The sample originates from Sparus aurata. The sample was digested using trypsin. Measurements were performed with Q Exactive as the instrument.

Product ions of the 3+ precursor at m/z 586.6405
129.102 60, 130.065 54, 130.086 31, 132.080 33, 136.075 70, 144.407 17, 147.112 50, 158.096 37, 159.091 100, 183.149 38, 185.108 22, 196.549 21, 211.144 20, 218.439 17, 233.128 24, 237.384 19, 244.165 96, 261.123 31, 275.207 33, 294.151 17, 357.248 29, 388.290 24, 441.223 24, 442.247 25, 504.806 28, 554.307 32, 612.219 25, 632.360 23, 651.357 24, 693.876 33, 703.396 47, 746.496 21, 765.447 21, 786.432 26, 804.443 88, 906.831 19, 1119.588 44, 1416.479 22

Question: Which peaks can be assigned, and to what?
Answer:
147.11 → y1
275.21 → y2
388.29 → y3
632.36 → y5
703.40 → y6
804.44 → y7
1119.59 → y10
693.88 → y13(2+)
129.10 → y1-H2O
130.09 → y1-NH3
159.09 → imm W

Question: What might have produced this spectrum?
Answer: WAGGPGLDSITADEIKK
Reliability: confident
Could also be: none

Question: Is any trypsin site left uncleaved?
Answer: The peptide has 1, after K16.

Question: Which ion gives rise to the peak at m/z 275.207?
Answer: m/z: 275.207 | Ion: y2 | Description: the last 2 residues (KK), charge 1+